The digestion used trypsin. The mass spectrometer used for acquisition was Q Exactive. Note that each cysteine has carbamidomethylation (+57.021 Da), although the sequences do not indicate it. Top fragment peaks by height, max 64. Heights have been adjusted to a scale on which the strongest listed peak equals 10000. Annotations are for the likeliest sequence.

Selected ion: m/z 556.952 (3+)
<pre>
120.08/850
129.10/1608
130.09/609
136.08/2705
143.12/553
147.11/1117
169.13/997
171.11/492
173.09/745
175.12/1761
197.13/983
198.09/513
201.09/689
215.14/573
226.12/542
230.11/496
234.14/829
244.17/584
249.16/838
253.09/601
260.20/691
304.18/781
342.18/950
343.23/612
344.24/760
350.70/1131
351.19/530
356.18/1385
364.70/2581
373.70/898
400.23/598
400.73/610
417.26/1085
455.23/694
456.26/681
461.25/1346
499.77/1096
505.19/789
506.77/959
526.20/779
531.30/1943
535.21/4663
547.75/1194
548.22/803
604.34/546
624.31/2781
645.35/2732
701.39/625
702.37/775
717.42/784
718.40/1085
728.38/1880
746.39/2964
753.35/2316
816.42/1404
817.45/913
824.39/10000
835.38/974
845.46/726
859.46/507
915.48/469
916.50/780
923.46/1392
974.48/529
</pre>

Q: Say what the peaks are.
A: y7 824.39, b6 746.39, y5 624.31, b5 645.35, immonium Y 136.08, b6-18^2 364.70, y6 753.35, b4 531.30, b6-18 728.38, y1 175.12, y8 923.46, y4 461.25, b3 417.26, a6 718.40, b6^2 373.70, immonium F 120.08, b2 304.18, b8 916.50, internal AT 173.09, b7 845.46, internal AE 201.09, b3-17 400.23, internal VA-28 143.12, internal VA 171.11

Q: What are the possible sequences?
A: RFLNNTVAEYNATR (secure, 99%)

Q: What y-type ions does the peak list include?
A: y1, y4, y5, y6, y7 and y8.

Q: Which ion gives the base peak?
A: Ion y7 is the peak at m/z 824.39: the last 7 residues (AEYNATR), charge 1+.

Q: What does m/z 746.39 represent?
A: m/z 746.39 is b6: the first 6 residues (RFLNNT), charge 1+.